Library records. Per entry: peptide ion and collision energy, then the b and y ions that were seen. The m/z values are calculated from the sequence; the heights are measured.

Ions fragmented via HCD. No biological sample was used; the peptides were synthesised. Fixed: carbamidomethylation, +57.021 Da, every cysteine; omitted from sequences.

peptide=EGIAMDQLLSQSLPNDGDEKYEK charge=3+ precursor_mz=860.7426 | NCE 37
147.113   194 (y_1);
187.071   663 (b_2);
276.155   130 (y_2);
284.160   19 (y_4++);
300.155   451 (b_3);
371.193   171 (b_4);
434.706   21 (y_7++);
439.219   323 (y_3);
502.233   49 (b_5);
567.314   304 (y_4);
597.767   288 (y_10++);
617.260   44 (b_6);
654.309   43 (y_11++);
696.356   309 (y_5);
745.319   80 (b_7);
811.383   63 (y_6);
858.403   120 (b_8);
868.405   456 (y_7);
971.487   35 (b_9);
983.432   154 (y_8);
1097.475   173 (y_9);
1194.527   1000 (y_10);
1307.611   96 (y_11);
1394.643   132 (y_12);
1522.702   23 (y_13);
1609.734   100 (y_14);
1722.818   24 (y_15)

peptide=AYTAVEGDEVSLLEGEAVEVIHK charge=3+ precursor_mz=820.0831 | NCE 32
147.113   82 (y_1);
235.108   761 (b_2);
284.172   590 (y_2);
336.155   553 (b_3);
397.256   370 (y_3);
407.193   308 (b_4);
491.272   42 (y_9++);
496.324   296 (y_4);
506.261   150 (b_5);
555.793   44 (y_10++);
612.335   60 (y_11++);
625.367   374 (y_5);
635.304   50 (b_6);
668.877   26 (y_12++);
724.435   290 (y_6);
761.927   26 (y_14++);
795.472   420 (y_7);
883.962   23 (y_16++);
912.473   145 (y_17++);
924.515   183 (y_8);
936.395   40 (b_9);
976.994   162 (y_18++);
981.536   1000 (y_9);
1026.528   101 (y_19++);
1035.463   27 (b_10);
1062.047   53 (y_20++);
1110.579   896 (y_10);
1112.571   105 (y_21++);
1122.495   20 (b_11);
1223.663   641 (y_11);
1336.747   223 (y_12);
1423.779   541 (y_13);
1522.848   94 (y_14);
1651.890   24 (y_15);
1766.917   15 (y_16);
1823.938   21 (y_17)

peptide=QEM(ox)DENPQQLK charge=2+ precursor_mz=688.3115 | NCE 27
147.113   187 (y_1);
258.108   132 (b_2);
260.197   288 (y_2);
388.255   163 (y_3);
405.144   37 (b_3);
516.314   47 (y_4);
520.171   17 (b_4);
559.761   74 (y_9++);
613.367   1000 (y_5);
624.282   24 (y_10++);
649.213   28 (b_5);
727.410   441 (y_6);
763.256   66 (b_6);
856.452   170 (y_7);
860.309   15 (b_7);
971.479   261 (y_8);
988.368   27 (b_8);
1116.426   19 (b_9);
1118.515   196 (y_9);
1229.510   17 (b_10);
1247.557   20 (y_10)

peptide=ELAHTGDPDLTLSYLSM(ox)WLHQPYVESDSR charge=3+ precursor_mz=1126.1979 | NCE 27
175.119   149 (y_1);
262.151   577 (y_2);
451.230   430 (b_4);
464.210   120 (y_4);
552.278   343 (b_5);
609.281   372 (y_10++);
724.326   727 (b_7);
932.438   110 (y_15++);
952.437   859 (y_8);
1049.490   120 (b_10);
1080.496   380 (y_9);
1149.049   205 (b_20++);
1213.078   208 (b_21++);
1217.555   294 (y_10);
1221.094   193 (y_20++);
1327.134   1000 (y_22++);
1330.639   88 (y_11);
1413.158   490 (y_24++);
1463.682   477 (y_25++)

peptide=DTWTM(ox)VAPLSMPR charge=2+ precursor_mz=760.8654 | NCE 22
175.119   213 (y_1);
272.172   292 (y_2);
403.161   148 (b_3);
403.212   129 (y_3);
490.244   210 (y_4);
504.209   157 (b_4);
559.788   220 (y_10++);
651.244   127 (b_5);
652.828   470 (y_11++);
700.381   1000 (y_6);
750.313   348 (b_6);
771.418   784 (y_7);
821.350   308 (b_7);
870.487   321 (y_8);
1017.522   423 (y_9);
1118.570   308 (y_10)

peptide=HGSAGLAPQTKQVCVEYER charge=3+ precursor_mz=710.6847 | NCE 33
175.119   188 (y_1);
195.088   460 (b_2);
282.120   113 (b_3);
297.653   9 (b_7++);
304.162   45 (y_2);
346.180   11 (b_8++);
353.157   78 (b_4);
410.178   84 (b_5);
428.187   11 (y_6++);
467.225   151 (y_3);
523.262   275 (b_6);
588.810   108 (b_12++);
594.299   1000 (b_7);
596.267   125 (y_4);
605.798   86 (y_9++);
638.344   52 (b_13++);
656.322   48 (y_10++);
691.352   18 (b_8);
695.336   114 (y_5);
718.359   17 (b_14++);
768.877   468 (y_12++);
804.396   115 (y_13++);
819.411   171 (b_9);
855.367   500 (y_6);
889.449   73 (y_15++);
920.458   120 (b_10);
924.967   57 (y_16++);
954.435   517 (y_7);
968.483   120 (y_17++);
996.994   205 (y_18++);
1048.553   55 (b_11);
1082.494   593 (y_8);
1210.589   168 (y_9);
1311.636   139 (y_10);
1439.695   32 (y_11);
1536.748   108 (y_12)

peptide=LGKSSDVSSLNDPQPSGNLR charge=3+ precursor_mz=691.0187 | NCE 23
171.113   9 (b_2);
175.119   25 (y_1);
288.203   11 (y_2);
299.208   15 (b_3);
322.180   335 (y_6++);
386.209   5 (y_7++);
386.240   4 (b_4);
387.703   4 (b_8++);
402.246   4 (y_3);
431.219   16 (b_9++);
434.735   759 (y_8++);
459.267   34 (y_4);
473.272   10 (b_5);
487.761   16 (b_10++);
492.249   78 (y_9++);
544.783   45 (b_11++);
546.299   44 (y_5);
549.270   27 (y_10++);
588.299   37 (b_6);
602.296   319 (b_12++);
605.812   24 (y_11++);
643.352   1000 (y_6);
649.328   29 (y_12++);
650.823   49 (b_13++);
687.367   136 (b_7);
692.844   39 (y_13++);
714.852   155 (b_14++);
763.378   6 (b_15++);
771.411   56 (y_7);
774.399   45 (b_8);
806.894   5 (b_16++);
843.408   35 (y_16++);
861.431   63 (b_9);
868.464   319 (y_8);
974.515   44 (b_10);
983.490   49 (y_9);
1088.558   39 (b_11);
1097.533   46 (y_10);
1203.585   226 (b_12);
1428.697   41 (b_14)

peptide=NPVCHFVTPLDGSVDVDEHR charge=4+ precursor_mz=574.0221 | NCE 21
175.119   28 (y_1);
212.103   53 (b_2);
221.114   10 (y_3++);
311.171   37 (b_3);
312.178   19 (y_2);
328.162   61 (y_5++);
378.168   103 (b_6++);
385.675   52 (y_6++);
427.703   169 (b_7++);
435.209   37 (y_7++);
441.220   31 (y_3);
446.881   567 (y_12+++);
478.226   227 (b_8++);
478.725   104 (y_8++);
480.564   170 (y_13+++);
507.236   66 (y_9++);
526.753   21 (b_9++);
556.247   112 (y_4);
564.749   257 (y_10++);
583.295   33 (b_10++);
621.291   85 (y_11++);
640.808   25 (b_11++);
655.316   62 (y_5);
661.639   188 (y_17+++);
669.319   35 (b_12++);
669.818   1000 (y_12++);
694.662   206 (y_18+++);
712.835   66 (b_13++);
720.342   443 (y_13++);
727.013   140 (y_19+++);
755.329   35 (b_6);
762.369   33 (b_14++);
769.876   102 (y_14++);
770.343   182 (y_6);
819.883   42 (b_15++);
854.398   58 (b_7);
869.411   22 (y_7);
869.417   22 (b_16++);
955.445   105 (b_8);
956.443   52 (y_8)